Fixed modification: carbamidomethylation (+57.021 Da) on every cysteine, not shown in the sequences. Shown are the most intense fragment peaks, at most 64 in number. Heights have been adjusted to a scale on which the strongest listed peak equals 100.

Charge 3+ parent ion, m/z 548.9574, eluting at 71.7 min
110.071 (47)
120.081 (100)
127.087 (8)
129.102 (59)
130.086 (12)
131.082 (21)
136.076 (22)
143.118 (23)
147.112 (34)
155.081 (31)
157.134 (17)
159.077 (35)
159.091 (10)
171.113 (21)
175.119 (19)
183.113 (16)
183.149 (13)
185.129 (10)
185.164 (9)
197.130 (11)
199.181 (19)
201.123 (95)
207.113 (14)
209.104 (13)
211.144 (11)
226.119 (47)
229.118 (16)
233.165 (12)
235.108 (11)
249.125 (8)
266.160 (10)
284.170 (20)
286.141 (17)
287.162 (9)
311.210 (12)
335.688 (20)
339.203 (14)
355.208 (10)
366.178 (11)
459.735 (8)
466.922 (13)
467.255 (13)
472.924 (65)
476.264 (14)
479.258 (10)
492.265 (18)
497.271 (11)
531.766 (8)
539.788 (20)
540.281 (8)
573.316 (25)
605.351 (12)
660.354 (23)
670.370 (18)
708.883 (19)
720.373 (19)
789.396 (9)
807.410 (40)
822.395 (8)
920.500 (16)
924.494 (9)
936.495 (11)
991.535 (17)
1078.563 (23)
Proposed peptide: DLPGALSALSDLHAHK
Posterior probability: 0.90
Calculated mass: 1643.8631 Da; Share of listed intensity explained: 50%; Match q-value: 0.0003; Order taken from the database: D1-L2, G4-L6
Assignments: 110.07 [immonium H]; 129.10 [y1-H2O]; 130.09 [y1-NH3]; 147.11 [y1]; 201.12 [a2]; 226.12 [internal PGA]; 229.12 [b2]; 266.16 [y2-H2O]; 284.17 [y2]; 339.20 [internal LPGA]; 355.21 [y3]; 366.18 [internal DLH]; 472.92 [y14 3+]; 492.27 [y4]; 497.27 [internal PGALSA]; 539.79 [y10 2+]; 605.35 [y5]; 660.35 [y13 2+]; 708.88 [y14 2+]; 720.37 [y6]; 789.40 [y7-H2O]; 807.41 [y7]; 920.50 [y8]; 991.54 [y9]; 1078.56 [y10]

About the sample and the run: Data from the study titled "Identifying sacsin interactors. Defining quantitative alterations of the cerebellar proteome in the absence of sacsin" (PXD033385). Species listed for the study: Homo sapiens and Mus musculus. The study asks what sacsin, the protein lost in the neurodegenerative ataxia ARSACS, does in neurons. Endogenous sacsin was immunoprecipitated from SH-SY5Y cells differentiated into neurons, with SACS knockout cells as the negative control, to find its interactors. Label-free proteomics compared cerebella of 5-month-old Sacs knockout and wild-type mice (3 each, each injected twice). The digest was prepared with trypsin. The peptide ions were fragmented by HCD.